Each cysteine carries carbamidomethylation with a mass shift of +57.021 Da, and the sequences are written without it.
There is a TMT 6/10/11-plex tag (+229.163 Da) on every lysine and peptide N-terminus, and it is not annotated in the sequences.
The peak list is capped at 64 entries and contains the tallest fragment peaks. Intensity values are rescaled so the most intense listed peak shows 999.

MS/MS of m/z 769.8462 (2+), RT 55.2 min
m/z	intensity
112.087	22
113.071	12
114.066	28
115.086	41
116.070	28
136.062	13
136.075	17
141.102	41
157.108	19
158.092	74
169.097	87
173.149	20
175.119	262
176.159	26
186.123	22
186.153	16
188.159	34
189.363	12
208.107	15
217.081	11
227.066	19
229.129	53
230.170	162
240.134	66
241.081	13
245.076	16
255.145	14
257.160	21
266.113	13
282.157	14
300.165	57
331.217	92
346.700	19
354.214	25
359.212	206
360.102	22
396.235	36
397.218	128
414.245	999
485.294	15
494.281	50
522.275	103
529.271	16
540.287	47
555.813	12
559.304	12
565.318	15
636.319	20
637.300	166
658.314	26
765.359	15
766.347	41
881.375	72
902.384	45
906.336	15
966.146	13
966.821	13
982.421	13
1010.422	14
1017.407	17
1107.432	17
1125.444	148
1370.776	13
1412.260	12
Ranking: {"EYN(deam)EDEDPAAR": 0.99}
Molecular formula: C61[13C]4H96N15[15N]O27 | Monoisotopic mass: 1537.6735 Da | Mass error: +2.8 ppm | Intensity explained: 84% | Cleavages seen: 8 of 10 | Protein match: Protein Red (IK, Q13123) | Organism: Homo sapiens | Order not shown by the fragments: P8-A10
Matched peaks:
112.087	R-NH3 immonium
136.075	Y immonium
141.102	int PA-CO
157.108	y1-H2O
158.092	y1-NH3
169.097	int PA
175.119	y1
217.081	int N(deam)E-CO
227.066	int N(deam)E-H2O
229.129	y2-NH3
230.170	cleaved tag
240.134	int PAA
245.076	int N(deam)E
300.165	y3-NH3
331.217	a1
359.212	b1
360.102	int N(deam)ED
396.235	y4-H2O
397.218	y4-NH3
414.245	y4
494.281	a2
522.275	b2
529.271	y5
637.300	b3
658.314	y6
766.347	b4
881.375	b5
902.384	y8
982.421	a6
1010.422	b6
1017.407	y9
1107.432	b7-H2O
1125.444	b7

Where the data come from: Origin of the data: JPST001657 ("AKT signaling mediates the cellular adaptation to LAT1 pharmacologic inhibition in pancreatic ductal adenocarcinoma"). Sample: Homo sapiens. Recorded for this sample: strain: MIA PaCa-2; material: cells. The digesting enzyme was trypsin. Spectrometer: Q Exactive.